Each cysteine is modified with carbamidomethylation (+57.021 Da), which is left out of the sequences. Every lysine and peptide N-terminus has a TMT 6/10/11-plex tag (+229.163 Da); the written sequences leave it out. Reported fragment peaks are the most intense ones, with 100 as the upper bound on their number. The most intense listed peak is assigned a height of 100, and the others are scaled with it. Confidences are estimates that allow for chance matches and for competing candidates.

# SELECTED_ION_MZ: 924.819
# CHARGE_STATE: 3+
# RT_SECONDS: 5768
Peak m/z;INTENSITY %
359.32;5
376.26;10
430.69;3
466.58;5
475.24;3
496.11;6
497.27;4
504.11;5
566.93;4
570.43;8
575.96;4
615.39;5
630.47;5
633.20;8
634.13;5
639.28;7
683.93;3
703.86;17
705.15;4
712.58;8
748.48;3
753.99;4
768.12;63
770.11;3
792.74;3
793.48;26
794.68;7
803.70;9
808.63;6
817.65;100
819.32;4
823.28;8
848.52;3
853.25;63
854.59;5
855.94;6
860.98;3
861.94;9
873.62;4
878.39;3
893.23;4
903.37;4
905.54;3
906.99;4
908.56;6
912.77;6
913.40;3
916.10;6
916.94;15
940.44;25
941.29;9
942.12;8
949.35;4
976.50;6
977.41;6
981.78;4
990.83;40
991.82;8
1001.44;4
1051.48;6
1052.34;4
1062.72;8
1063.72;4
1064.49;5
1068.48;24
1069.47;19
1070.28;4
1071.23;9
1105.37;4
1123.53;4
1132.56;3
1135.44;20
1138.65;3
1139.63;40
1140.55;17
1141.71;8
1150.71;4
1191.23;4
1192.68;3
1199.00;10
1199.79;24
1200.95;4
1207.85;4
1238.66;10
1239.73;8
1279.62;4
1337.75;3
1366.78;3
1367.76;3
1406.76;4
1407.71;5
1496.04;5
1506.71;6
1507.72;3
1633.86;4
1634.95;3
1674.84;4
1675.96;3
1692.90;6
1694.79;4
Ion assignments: {"376.26": "y(1)", "615.39": "y(3)-H2O", "633.20": "y(3)", "703.86": "b(11)²⁺", "748.48": "y(10)²⁺", "768.12": "b(12)²⁺", "793.48": "y(4)", "803.70": "y(11)-H2O²⁺ or y(11)-NH3²⁺", "817.65": "b(13)²⁺", "853.25": "b(14)²⁺", "855.94": "y(12)²⁺", "878.39": "b(6)", "916.94": "b(15)²⁺", "940.44": "y(5)", "941.29": "y(5) M+1", "990.83": "b(16)²⁺", "1062.72": "b(8)", "1063.72": "b(8) M+1", "1068.48": "y(6)", "1069.47": "y(6) M+1", "1135.44": "b(18)²⁺", "1139.63": "y(7)", "1140.55": "y(7) M+1", "1207.85": "y(19)²⁺", "1238.66": "y(8)", "1239.73": "y(8) M+1", "1366.78": "y(9)", "1367.76": "y(9) M+1", "1406.76": "b(11)", "1633.86": "b(13)", "1634.95": "b(13) M+1"}
First choice: EHPALTALSQEQVAQFCEQK, very strong
Modified residues: only the fixed ones | Theoretical neutral mass: 2771.4318 Da | Bonds covered: 13 of 19 | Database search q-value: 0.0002 | Protein: RNA helicase (PAPYR_6959, A0ABQ8UH38) | Protein's organism: Paratrimastix pyriformis | Neutral mass: 2771.435 Da

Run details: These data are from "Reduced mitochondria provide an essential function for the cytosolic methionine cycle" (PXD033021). The sample was prepared from Paratrimastix pyriformis. Recorded for this sample: material: cells; tmt channels: differential centrifugation subcellular fractions (LOPIT). Digestion enzyme: trypsin. Measured on Orbitrap Fusion (CID). Fragment m/z values are accurate only to about 0.5.